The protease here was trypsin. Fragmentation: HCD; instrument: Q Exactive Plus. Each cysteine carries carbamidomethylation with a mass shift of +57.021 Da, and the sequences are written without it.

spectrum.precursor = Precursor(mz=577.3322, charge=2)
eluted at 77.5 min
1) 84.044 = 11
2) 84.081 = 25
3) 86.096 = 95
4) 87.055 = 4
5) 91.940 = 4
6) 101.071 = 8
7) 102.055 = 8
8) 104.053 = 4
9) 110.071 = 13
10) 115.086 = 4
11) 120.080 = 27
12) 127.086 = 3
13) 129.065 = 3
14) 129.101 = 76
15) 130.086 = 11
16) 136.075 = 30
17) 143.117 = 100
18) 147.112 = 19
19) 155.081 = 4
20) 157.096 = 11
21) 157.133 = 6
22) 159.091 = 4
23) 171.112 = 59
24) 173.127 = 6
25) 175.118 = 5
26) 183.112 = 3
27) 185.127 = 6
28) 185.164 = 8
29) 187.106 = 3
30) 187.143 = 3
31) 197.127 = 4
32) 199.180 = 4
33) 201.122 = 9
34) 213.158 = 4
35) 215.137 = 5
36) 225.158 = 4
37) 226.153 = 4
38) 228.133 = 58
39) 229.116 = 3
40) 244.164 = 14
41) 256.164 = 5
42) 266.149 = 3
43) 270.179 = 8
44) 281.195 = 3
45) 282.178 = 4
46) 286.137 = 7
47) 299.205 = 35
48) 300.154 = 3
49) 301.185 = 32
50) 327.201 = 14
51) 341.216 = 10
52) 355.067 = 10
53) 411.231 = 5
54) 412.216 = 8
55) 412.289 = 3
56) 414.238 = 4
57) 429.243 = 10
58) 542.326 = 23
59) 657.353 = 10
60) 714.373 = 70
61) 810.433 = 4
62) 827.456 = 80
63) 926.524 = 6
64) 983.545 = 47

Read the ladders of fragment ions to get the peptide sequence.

The precursor at m/z 577.3322 with charge 2+ has a neutral mass of 1152.650 Da.

Starting from water plus a proton (19.018), the y series reads from the C-terminus:
y1 147.112: +128.094 = K
y2 244.164: +97.052 = P
y3 301.185: +57.021 = G
y4 429.243: +128.058 = Q
y5 542.326: +113.083 = L/I
y6 657.353: +115.027 = D
y7 714.373: +57.020 = G
y8 827.456: +113.083 = L/I
y9 926.524: +99.068 = V
y10 983.545: +57.021 = G
MH+ minus the last y ion: 170.11 = maybe A + V, or G + L/I; order not shown

b series read N-terminus first; origin at a proton (1.007):
b2 171.112: +170.105 = maybe A + V, or G + L/I; order not shown
b3 228.133: +57.021 = G
b4 327.201: +99.068 = V

Together the steps give [170.105]GVLGDLQGPK, with each open stretch written as its mass. I and L are not distinguished.

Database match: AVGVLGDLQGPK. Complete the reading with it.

- AV: calculated 170.106, observed 170.105
Total: 1152.650 Da calculated, 1152.650 Da from the precursor.

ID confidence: 99%
Annotated peaks: {"84.044": "imm Q-NH3", "84.081": "imm K-NH3", "86.096": "imm L/I", "101.071": "imm Q", "127.086": "int GP-CO", "129.101": "y_1-H2O", "130.086": "y_1-NH3", "143.117": "a_2", "147.112": "y_1", "155.081": "int GP", "157.096": "int VG", "171.112": "b_2", "185.164": "int VL-CO", "201.122": "int DL-CO", "213.158": "int VL", "226.153": "y_2-H2O", "228.133": "b_3", "229.116": "int DL", "244.164": "y_2", "256.164": "int VGV", "270.179": "int GVL", "286.137": "int LGD", "299.205": "a_4", "301.185": "y_3", "327.201": "b_4", "411.231": "y_4-H2O", "412.216": "y_4-NH3", "429.243": "y_4", "542.326": "y_5", "657.353": "y_6", "714.373": "y_7", "810.433": "y_8-NH3", "827.456": "y_8", "926.524": "y_9", "983.545": "y_10"}